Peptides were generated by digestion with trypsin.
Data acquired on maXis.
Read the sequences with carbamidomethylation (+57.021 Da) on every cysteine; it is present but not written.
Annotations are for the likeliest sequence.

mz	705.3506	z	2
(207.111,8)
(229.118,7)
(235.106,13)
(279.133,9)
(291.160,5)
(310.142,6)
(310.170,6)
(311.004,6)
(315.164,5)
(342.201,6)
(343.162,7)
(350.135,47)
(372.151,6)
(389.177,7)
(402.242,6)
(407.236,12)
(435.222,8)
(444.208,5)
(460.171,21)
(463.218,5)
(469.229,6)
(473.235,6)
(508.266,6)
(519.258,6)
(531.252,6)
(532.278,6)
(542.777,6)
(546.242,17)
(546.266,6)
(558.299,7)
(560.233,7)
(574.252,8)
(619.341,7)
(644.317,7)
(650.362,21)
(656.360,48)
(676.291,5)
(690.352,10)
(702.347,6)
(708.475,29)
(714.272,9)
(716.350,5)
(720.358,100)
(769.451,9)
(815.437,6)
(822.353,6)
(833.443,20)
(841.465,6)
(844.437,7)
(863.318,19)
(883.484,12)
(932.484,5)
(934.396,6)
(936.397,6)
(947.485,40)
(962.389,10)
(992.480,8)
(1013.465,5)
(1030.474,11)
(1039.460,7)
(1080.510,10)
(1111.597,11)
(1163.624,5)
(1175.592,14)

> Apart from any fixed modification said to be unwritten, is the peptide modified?
Yes, namely oxidation on M10.

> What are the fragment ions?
{"y3": 407.236, "y6": 720.358, "y7": 833.443, "y8": 947.485, "y10": 1175.592, "b2": 235.106, "b3": 350.135, "b4": 463.218, "b6": 690.352, "y6-CH4SO": 656.360, "y6-H2O": 702.347, "y7-H2O": 815.437, "y8-CH4SO": 883.484, "y10-CH4SO": 1111.597, "b5-NH3": 560.233, "a2": 207.111, "a4": 435.222, "DIN internal": 343.162, "PSEM(ox)I internal": 574.252}

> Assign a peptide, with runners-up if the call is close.
SFDINLPSEM(ox)IK [99%]

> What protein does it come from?
Cullin-1 (CUL1, Q94AH6), residues 519 to 530; number of other genes with the same peptide: 3.

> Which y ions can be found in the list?
y3, y6, y7, y8 and y10.

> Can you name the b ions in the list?
b2, b3, b4 and b6.

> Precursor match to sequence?
A theoretical m/z of 705.3527 puts the error at -3.0 ppm.